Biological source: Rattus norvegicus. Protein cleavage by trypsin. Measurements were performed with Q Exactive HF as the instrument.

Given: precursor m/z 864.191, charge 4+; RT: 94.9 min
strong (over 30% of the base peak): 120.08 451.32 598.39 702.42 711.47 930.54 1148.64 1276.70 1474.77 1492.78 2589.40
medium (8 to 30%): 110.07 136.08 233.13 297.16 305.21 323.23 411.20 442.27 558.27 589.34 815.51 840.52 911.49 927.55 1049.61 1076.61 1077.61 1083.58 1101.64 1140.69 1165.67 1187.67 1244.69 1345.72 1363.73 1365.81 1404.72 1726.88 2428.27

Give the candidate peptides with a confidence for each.
(+304.21)-HFLLDFAQSEPAQNFC(+57.02)GPYSELFK(+304.21)
ID confidence: near certain, 99%

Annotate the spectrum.
b5 930.54 | y2 598.39 | y1 451.32 | b7 1148.64 | imm. F 120.08 | b10 1492.78 | b8 1276.70 | y3 711.47 | b10-H2O 1474.77 | b3 702.42 | b6 1077.61 | b4 815.51 | b2 589.34 | b9-H2O 1345.72 | a6 1049.61 | y5 927.55 | y4 840.52 | b9 1363.73 | b1 442.27 | internal-PAQ 297.16 | imm. Y 136.08 | imm. H 110.07 | y8 1244.69 | y7 1187.67 | tag ion 305.21 | y9 1404.72 | internal-PAQNF 558.27 | internal-PAQN 411.20

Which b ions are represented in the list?
b1, b2, b3, b4, b5, b6, b7, b8, b9 and b10.